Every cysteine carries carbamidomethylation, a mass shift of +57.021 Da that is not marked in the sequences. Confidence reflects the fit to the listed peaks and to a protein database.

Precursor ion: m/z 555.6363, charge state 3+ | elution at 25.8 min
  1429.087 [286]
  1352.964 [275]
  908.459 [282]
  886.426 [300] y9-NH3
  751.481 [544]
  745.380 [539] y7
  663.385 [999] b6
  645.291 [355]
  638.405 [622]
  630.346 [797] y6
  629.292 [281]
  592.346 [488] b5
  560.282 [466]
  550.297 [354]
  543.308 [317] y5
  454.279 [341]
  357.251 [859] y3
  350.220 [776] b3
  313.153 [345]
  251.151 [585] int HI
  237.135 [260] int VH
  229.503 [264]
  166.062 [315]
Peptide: LVHIEAVGTDSGEPLK
Confidence: good, 90%
Alternative assignments: -
PTMs: none
Theoretical neutral mass: 1663.8781 Da
Precursor mass error: +5.4 ppm
Bonds covered: 7 of 15
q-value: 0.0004
Observed mass: 1663.887 Da

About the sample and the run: Experimental condition: organism: Plasmodium falciparum; strain: NF54; extract: streptavidin pull-down of biotinylated proteins; method: nanoLC-MS/MS Orbitrap Exploris 480 DDA positive mode. The sample was digested using trypsin. The method of fragmentation was HCD.